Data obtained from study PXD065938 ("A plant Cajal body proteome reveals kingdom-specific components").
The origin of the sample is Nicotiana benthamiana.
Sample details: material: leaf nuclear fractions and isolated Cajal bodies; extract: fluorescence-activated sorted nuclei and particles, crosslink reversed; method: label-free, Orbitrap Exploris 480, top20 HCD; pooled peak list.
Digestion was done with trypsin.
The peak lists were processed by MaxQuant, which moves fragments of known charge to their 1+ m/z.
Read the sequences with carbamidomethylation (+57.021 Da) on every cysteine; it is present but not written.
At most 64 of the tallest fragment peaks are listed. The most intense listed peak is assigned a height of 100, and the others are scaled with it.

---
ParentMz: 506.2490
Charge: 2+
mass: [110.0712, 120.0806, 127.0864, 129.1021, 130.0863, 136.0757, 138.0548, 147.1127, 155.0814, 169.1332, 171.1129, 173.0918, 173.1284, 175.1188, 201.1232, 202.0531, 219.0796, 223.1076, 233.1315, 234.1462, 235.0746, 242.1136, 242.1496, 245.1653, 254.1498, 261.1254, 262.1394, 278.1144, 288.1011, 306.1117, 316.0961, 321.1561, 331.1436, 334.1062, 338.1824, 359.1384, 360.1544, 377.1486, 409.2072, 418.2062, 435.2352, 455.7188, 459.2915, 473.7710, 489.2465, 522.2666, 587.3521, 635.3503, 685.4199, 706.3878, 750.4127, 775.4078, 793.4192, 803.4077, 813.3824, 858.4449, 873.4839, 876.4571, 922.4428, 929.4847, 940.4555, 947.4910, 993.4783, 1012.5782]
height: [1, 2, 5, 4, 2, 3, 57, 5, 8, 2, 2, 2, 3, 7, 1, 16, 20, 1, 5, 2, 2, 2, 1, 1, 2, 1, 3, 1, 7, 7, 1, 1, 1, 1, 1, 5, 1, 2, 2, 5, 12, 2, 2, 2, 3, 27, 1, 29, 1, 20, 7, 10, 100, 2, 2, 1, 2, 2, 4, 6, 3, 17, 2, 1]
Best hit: AM[Oxidation]SALSPYR
P(correct): 99%
Runners-up: none found
Modifications: oxidation on M2 | Molecular formula: C43H70N12O14S | Monoisotopic mass: 1010.4855 Da | Order not fixed by the main ion series: none
Fragment annotation: imm(Y) at 136.0757; b2-CH4SO at 155.0814; LS-CO internal at 173.1284; y1 at 175.1188; LS internal at 201.1232; b2 at 219.0796; M[Oxidation]S internal at 235.0746; b3-CH4SO at 242.1136; PY internal at 261.1254; a3 at 278.1144; b3-H2O at 288.1011; b3 at 306.1117; y2-NH3 at 321.1561; y2 at 338.1824; b4-H2O at 359.1384; b4 at 377.1486; y3-NH3 at 418.2062; y3 at 435.2352; y4 at 522.2666; y5 at 635.3503; y6 at 706.3878; y7-H2O at 775.4078; y7 at 793.4192; y8-CH4SO at 876.4571; y8-H2O at 922.4428; y8 at 940.4555